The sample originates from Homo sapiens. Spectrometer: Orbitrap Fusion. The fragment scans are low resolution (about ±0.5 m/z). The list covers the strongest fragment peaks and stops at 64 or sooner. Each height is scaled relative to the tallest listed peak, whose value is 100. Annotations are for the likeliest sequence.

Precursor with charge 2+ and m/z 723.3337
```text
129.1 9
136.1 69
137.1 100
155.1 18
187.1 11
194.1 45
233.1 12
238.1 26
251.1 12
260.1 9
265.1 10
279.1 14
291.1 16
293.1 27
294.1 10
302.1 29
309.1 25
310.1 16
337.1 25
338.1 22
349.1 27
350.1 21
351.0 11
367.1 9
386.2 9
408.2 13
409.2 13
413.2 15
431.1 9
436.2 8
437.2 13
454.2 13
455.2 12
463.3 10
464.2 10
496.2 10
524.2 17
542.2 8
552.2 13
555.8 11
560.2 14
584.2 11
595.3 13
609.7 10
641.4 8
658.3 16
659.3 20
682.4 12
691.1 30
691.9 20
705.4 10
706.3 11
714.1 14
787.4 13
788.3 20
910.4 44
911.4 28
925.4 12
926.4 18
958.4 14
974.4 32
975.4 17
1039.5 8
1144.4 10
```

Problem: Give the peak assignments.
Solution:
* 155.1 = y1
* 302.1 = y2
* 431.1 = y3
* 560.2 = y4
* 659.3 = y5
* 788.3 = y6
* 974.4 = y7
* 555.8 = y8++
* 584.2 = y9++
* 279.1 = b2
* 658.3 = b5
* 787.4 = b6
* 1144.4 = b9
* 137.1 = y1-H2O
* 413.2 = y3-H2O
* 542.2 = y4-H2O
* 454.2 = b4-H2O
* 251.1 = a2
* 975.4 = y7 13C

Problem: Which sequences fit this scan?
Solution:
* YDGK[+8.0142]WEVEEM[+15.9949]K[+8.0142] (confident, 99%)

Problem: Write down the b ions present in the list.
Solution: b2, b5, b6 and b9.